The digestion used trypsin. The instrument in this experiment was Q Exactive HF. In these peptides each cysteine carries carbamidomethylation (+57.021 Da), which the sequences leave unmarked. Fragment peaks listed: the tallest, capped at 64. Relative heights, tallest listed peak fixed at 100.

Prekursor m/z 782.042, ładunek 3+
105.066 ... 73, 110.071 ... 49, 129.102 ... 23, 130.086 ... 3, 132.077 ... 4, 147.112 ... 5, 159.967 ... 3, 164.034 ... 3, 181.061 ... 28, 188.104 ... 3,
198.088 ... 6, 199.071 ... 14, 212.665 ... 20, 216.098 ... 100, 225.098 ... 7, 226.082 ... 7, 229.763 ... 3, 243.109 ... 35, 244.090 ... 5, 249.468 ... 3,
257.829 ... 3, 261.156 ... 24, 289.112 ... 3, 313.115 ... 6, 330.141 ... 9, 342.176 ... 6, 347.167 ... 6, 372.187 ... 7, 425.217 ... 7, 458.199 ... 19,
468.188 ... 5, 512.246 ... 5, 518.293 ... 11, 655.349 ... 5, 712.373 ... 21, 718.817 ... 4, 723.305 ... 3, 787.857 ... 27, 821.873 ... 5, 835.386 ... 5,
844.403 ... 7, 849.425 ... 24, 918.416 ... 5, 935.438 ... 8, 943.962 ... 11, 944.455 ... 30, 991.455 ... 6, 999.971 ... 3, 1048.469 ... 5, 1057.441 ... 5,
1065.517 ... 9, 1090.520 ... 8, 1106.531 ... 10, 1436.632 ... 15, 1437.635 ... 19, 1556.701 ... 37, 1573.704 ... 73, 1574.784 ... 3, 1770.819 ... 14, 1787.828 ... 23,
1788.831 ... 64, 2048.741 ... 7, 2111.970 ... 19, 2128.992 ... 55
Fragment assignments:
216.098  b2
1573.704  y13
2128.992  y18
110.071  imm(H)
1556.701  y13-NH3
243.109  int QN
849.425  y7
261.156  y2
1787.828  y15
129.102  y1-H2O
712.373  y6
458.199  b4
1437.635  y12 13C
2111.970  y18-NH3
1436.632  y12
1770.819  y15-NH3
199.071  b2-NH3
518.293  y4
943.962  y16²⁺
1106.531  y9
330.141  b3
935.438  y16-NH3²⁺
225.098  int HS
425.217  y7²⁺
372.187  y3-H2O
198.088  b2-H2O
313.115  b3-NH3
342.176  int NQV
147.112  y1
835.386  y14-NH3²⁺
655.349  y5
244.090  int QD
718.817  y12²⁺
130.086  y1-NH3
188.104  a2
Top hit: SQNQVTIHSQDQEHGHKENK (confidence 99%)
Chemical formula: C95H150N34O36